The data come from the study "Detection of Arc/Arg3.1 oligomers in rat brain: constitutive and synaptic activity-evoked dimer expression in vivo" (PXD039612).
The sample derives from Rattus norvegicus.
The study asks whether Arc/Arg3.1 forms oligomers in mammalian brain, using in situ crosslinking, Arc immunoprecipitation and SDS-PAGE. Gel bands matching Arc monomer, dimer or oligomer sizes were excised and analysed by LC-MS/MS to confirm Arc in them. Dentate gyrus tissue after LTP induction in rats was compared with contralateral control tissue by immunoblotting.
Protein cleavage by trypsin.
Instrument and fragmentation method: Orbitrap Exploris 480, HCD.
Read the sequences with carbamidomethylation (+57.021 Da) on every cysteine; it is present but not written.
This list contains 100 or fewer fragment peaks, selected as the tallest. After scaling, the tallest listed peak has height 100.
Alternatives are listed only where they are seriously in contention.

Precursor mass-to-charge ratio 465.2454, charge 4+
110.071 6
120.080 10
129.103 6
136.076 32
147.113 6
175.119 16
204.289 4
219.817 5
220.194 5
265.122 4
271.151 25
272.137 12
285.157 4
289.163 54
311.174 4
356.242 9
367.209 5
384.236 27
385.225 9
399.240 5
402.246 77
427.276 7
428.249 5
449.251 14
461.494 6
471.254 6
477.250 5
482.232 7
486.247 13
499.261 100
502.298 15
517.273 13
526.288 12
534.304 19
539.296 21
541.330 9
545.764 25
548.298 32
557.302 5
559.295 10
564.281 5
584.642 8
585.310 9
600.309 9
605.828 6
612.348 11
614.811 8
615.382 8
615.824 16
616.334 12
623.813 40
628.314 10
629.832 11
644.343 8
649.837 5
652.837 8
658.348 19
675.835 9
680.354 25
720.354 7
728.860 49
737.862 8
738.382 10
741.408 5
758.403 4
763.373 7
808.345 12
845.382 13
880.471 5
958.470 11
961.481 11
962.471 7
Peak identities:
Y immonium	136.076
y1	175.119
b2	271.151
y2-NH3	272.137
y2	289.163
a3	356.242
b3-NH3	367.209
b3	384.236
y3-NH3	385.225
y3	402.246
b7²⁺	449.251
b4-NH3	482.232
b12³⁺	486.247
b4	499.261
b9-H2O²⁺	539.296
b9²⁺	548.298
y9²⁺	559.295
y5	600.309
b5	612.348
y10-H2O²⁺	614.811
y10²⁺	623.813
b10²⁺	629.832
b11²⁺	680.354
b12-NH3²⁺	720.354
b12²⁺	728.860
y12²⁺	737.862
y6	763.373
b7-NH3	880.471
y8	961.481
Leading candidate: RNLDIERPTYTN[Ammonia-loss]LNR
Estimated probability: 65%
Precursor neutral mass: 1856.952 Da